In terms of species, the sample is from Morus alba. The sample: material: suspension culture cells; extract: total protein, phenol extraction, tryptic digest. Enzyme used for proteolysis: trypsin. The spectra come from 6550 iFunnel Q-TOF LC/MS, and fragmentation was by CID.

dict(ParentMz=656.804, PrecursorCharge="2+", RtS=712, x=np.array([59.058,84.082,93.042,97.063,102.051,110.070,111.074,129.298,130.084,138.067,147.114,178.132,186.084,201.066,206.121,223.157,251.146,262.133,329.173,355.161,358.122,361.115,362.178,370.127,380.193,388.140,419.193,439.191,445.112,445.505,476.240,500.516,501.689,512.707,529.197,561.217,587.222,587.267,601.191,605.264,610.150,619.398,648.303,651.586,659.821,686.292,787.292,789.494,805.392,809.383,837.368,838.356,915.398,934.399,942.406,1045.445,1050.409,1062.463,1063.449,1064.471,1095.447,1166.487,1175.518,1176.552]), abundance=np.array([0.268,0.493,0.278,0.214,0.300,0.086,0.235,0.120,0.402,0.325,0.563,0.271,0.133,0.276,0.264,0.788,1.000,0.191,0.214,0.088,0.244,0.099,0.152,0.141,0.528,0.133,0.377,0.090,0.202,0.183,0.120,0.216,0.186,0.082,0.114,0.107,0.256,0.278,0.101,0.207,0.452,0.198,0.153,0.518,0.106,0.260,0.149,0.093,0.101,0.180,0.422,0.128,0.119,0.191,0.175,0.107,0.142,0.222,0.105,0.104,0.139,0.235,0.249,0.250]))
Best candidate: HLEEQAEEQ(+0.98)AK
Assignment confidence: 70%
Could also be: HLEEQ(+0.98)AEEQAK 20%
These differ only in where the modification sits.
Source protein: protein-disulfide reductase (L484_027762, W9S1Q2) | Protein positions: 479-489
Assignments under the best match: 84.082 imm(K-NH3); 110.070 imm(H); 147.114 y1; 223.157 a2; 251.146 b2; 362.178 b3-H2O; 380.193 b3; 419.193 b7++; 476.240 y4; 587.267 y5-H2O; 648.303 precursor-NH3++; 809.383 a7; 837.368 b7; 915.398 y8-H2O; 1045.445 y9-NH3; 1062.463 y9; 1095.447 b9; 1166.487 b10